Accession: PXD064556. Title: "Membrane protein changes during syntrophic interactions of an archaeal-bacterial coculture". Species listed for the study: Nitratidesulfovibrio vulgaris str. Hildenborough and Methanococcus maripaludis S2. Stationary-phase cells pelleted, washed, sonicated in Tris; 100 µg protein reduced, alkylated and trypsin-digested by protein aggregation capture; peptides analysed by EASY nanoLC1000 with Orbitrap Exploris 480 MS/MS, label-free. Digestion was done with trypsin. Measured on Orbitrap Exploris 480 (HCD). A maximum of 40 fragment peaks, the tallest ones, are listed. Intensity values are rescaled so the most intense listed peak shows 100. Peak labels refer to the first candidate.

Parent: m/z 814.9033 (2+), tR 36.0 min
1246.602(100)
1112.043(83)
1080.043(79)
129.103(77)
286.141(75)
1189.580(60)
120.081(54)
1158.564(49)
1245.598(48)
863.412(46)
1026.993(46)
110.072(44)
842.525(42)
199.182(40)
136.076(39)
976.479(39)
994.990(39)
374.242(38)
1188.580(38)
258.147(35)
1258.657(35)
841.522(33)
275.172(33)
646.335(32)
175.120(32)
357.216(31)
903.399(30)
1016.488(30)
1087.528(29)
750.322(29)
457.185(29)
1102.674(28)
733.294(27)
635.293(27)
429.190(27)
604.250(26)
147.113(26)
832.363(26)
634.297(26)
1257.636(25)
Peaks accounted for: 286.14 -> b3; 258.15 -> a3; 175.12 -> y1; 634.30 -> y5
First choice: LGDVGPDILDGDTWR
Confidence: low, 60%
Alternatives: none in contention